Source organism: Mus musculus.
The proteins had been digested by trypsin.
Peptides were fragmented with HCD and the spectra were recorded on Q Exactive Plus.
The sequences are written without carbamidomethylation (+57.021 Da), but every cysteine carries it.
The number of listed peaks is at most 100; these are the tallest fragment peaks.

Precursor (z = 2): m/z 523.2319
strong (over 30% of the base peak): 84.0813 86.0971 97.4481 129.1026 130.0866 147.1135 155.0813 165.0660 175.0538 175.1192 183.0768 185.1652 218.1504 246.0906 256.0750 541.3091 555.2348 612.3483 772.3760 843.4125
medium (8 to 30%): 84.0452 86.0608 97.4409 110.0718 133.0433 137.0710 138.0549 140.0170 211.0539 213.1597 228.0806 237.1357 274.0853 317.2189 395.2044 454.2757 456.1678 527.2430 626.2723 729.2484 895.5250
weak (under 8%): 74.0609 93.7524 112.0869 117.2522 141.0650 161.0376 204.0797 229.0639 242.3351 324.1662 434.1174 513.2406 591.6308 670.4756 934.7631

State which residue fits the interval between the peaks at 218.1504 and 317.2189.
The two peaks differ by 99.0685; this matches valine (V), residue mass 99.0684.

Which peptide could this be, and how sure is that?
[+42.0106]-CACASHVAK
Assignment confidence: 90%

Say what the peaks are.
- 772.38: y7
- 129.10: y1-H2O
- 147.11: y1
- 84.08: imm(K-NH3)
- 612.35: y6
- 175.05: a1
- 246.09: a2
- 218.15: y2
- 130.09: y1-NH3
- 256.08: b2-H2O
- 843.41: y8
- 541.31: y5
- 110.07: imm(H)
- 274.09: b2
- 133.04: imm(C(cam))
- 317.22: y3
- 456.17: internal-CASH
- 454.28: y4
- 729.25: b6
- 395.20: internal-ASHV
- 237.14: internal-HV
- 434.12: b3
- 324.17: internal-SHV

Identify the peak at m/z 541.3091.
The peak at m/z 541.3091 is the ion y5, which here means the last 5 residues (SHVAK), charge 1+.

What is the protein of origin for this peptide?
Drebrin (Dbn1, Q9QXS6), residues 96 to 104.

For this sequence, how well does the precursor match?
The theoretical value, m/z 523.2313, yields a relative error of +1.1 ppm.

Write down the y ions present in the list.
y1, y2, y3, y4, y5, y6, y7 and y8.